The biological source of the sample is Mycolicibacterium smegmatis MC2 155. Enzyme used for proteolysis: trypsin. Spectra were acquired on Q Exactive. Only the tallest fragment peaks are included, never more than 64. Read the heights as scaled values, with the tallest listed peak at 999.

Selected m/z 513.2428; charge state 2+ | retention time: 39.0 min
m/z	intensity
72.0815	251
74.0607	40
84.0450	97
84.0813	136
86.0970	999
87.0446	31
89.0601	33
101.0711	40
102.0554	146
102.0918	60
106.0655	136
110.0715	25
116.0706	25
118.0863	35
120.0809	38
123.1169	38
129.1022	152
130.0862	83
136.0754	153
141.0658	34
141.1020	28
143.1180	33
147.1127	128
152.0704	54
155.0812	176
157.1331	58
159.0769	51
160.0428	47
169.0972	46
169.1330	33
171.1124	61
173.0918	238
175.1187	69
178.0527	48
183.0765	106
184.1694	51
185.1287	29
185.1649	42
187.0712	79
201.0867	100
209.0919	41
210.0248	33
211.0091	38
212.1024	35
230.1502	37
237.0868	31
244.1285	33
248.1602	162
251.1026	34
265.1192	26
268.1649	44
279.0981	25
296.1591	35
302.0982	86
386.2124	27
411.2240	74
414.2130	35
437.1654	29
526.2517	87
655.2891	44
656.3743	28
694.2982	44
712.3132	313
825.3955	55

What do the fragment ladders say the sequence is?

Precursor m/z 513.2428, charge 2+, neutral mass 1024.471 Da.

y ladder, starting at 19.018 for water plus a proton, read from the C-terminus:
y1 147.1127: +128.0949 = K
y2 248.1602: +101.0475 = T
y3 411.2240: +163.0638 = Y
y4 526.2517: +115.0277 = D
y5 655.2891: +129.0374 = E
y6 712.3132: +57.0241 = G
y7 825.3955: +113.0823 = L/I
The last y ion falls 200.08 short of MH+, which corresponds to a gap (could be A + E, in either order)

The steps fix [gap 200.08]LGEDYTK, where a mass stands for residues that they leave open. Each L may be isoleucine.

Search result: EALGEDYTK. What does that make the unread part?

200.08 = EA (calculated 200.080)
Whole peptide: calculated 1024.471 Da, measured 1024.471.

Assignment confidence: 99%
Identified fragments:
74.0607 imm. T
84.0450 imm. E-H2O
84.0813 imm. K-NH3
86.0970 imm. L/I
102.0554 a1
129.1022 y1-H2O
130.0862 y1-NH3
136.0754 imm. Y
143.1180 int(LG-CO)
147.1127 y1
157.1331 int(AL-CO)
159.0769 int(GE-CO)
171.1124 int(LG)
173.0918 a2
183.0765 b2-H2O
185.1287 int(AL)
187.0712 int(GE)
201.0867 b2
230.1502 y2-H2O
248.1602 y2
251.1026 int(DY-CO)
265.1192 int(YT)
279.0981 int(DY)
296.1591 b3-H2O
302.0982 int(GED)
411.2240 y3
526.2517 y4
655.2891 y5
694.2982 y6-H2O
712.3132 y6
825.3955 y7